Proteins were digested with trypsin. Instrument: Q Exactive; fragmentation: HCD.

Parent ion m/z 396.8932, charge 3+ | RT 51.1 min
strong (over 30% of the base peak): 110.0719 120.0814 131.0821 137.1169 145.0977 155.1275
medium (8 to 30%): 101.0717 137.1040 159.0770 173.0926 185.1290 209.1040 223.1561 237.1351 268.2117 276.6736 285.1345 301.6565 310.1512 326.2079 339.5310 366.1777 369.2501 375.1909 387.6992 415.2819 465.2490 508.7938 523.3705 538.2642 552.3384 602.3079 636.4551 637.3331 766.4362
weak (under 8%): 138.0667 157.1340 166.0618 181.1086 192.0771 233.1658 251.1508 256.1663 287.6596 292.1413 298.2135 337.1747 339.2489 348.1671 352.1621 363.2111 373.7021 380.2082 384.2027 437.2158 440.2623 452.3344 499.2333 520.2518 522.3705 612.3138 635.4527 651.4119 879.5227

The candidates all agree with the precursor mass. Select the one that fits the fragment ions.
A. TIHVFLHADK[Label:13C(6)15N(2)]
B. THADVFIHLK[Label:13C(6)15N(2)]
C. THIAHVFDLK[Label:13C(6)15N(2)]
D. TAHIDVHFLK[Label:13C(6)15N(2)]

D, namely TAHIDVHFLK[Label:13C(6)15N(2)]. How many b and y ions match? 1 for A, 5 for B, 3 for C and 16 for D.

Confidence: 99%
Assignments: y1 (155.1275), y2 (268.2117), y3 (415.2819), y4 (552.3384), y4^2 (276.6736), y5 (651.4119), y5^2 (326.2079), y6 (766.4362), y7 (879.5227), y7^2 (440.2623), y8^2 (508.7938), y8^3 (339.5310), y9^3 (363.2111), b2 (173.0926), b3 (310.1512), b5 (538.2642), b6 (637.3331), b7^2 (387.6992), y1-18 (137.1169), b3-18 (292.1413), b5-18 (520.2518), a2 (145.0977), internal AH-28 (181.1086), internal AH (209.1040), internal HI-28 (223.1561), internal VH (237.1351), internal HI (251.1508), internal HF (285.1345), internal DVH (352.1621), internal HID (366.1777), internal VHF (384.2027), internal AHID (437.2158), internal HIDV (465.2490), internal DVHF (499.2333), Imm-H (110.0719), Imm-F (120.0814)